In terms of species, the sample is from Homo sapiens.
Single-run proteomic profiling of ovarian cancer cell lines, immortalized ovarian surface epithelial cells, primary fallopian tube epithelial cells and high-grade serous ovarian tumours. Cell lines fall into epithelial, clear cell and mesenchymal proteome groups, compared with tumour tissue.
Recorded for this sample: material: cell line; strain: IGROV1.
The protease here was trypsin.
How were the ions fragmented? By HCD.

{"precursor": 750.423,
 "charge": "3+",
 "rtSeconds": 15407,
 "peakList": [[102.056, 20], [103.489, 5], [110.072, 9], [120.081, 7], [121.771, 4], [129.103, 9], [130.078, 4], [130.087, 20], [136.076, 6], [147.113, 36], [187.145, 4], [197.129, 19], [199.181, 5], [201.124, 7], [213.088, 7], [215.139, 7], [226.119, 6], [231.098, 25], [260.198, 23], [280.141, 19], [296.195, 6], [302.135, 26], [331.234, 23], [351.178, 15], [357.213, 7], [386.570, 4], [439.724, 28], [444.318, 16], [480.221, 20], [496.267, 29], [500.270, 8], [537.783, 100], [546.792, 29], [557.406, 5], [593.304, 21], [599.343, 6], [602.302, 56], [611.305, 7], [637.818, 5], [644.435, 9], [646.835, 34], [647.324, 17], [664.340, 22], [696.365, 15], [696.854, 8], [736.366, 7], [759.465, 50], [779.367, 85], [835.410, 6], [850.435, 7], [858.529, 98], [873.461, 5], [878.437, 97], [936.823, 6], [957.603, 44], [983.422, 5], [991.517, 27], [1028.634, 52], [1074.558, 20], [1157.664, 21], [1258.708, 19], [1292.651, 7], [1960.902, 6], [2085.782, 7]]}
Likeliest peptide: [Carbamyl]-VHAELADVLTEAVVDSILAIK [99%]
Calculated monoisotopic mass: 2248.2315 Da | Matched intensity: 89%
Ions assigned:
102.056	imm(E)
110.072	imm(H)
129.103	y1-18
130.087	y1-17
147.113	y1
187.145	int(LT-28)
197.129	int(LT-18)
201.124	int(SI)
213.088	int(TE-18)
215.139	int(LT)
231.098	int(TE)
260.198	y2
280.141	b2
302.135	int(TEA)
331.234	y3
351.178	b3
439.724	b8(2+)
444.318	y4
480.221	b4
496.267	b9(2+)
537.783	b10-18(2+)
546.792	b10(2+)
557.406	y5
593.304	b5
602.302	b11-18(2+)
611.305	b11(2+)
637.818	b12-18(2+)
644.435	y6
646.835	b12(2+)
664.340	b6
696.365	b13(2+)
759.465	y7
779.367	b7
858.529	y8
878.437	b8
957.603	y9
991.517	b9
1028.634	y10
1074.558	b10-18
1157.664	y11
1258.708	y12
1292.651	b12